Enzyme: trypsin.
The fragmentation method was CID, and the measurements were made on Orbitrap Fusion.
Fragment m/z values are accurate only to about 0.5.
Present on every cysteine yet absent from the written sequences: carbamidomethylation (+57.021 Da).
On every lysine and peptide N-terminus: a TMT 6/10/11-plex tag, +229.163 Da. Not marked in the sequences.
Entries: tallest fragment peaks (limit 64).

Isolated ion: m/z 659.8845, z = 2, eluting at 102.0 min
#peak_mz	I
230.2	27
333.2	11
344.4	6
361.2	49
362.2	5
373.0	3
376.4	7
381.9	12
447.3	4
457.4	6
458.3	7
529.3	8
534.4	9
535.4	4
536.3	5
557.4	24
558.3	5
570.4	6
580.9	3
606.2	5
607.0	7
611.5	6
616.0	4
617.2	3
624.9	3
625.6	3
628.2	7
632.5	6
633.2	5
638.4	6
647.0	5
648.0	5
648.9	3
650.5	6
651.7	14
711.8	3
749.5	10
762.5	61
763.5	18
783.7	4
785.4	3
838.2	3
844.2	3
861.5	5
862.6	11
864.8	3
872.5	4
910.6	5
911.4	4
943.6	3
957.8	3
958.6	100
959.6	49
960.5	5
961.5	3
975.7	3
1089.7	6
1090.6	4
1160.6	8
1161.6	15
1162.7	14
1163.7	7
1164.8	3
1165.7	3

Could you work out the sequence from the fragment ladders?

From precursor m/z 659.8845 and charge 2+, the neutral mass comes to 1317.754 Da.

Take water plus a proton (19.018) as the start and read the y series from the C-terminus:
y1 376.4: +357.4 = K(+229.16)
y2 447.3: +70.9 = A
y3 534.4: +87.1 = S
y5 762.5: +228.1 = a gap consistent with D + L/I, or E + V, or M + P, or N + N
y6 861.5: +99.0 = V
y7 958.6: +97.1 = P
Spacing between the final y ion and MH+: 360.2 = M with the terminal +229.16

In the b series, reading runs from the N-terminus and begins at a proton (1.007):
b1 361.2: +360.2 = M with the terminal +229.16
b2 458.3: +97.1 = P
b3 557.4: +99.1 = V
b5 785.4: +228.0 = a gap consistent with D + L/I, or E + V, or M + P, or N + N
b6 872.5: +87.1 = S
b7 943.6: +71.1 = A
The gap from the last b ion to the whole peptide (MH+, less water) is 357.2, which corresponds to K(+229.16)

Partial sequence: MPV[228.0]SAK.

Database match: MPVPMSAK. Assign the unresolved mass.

228.0: PM, 228.093 by calculation
Its calculated mass is 1317.755 Da, and the precursor gives 1317.754.

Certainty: high, 99%
Assigned peaks:
333.2  a1 or y4++
361.2  b1
362.2  b1 isotope
376.4  y1
381.9  y5++
447.3  y2
458.3  b2
529.3  a3
534.4  y3
535.4  y3 isotope
557.4  b3
558.3  b3 isotope
762.5  y5
763.5  y5 isotope
785.4  b5
861.5  y6
872.5  b6
943.6  b7
958.6  y7
959.6  y7 isotope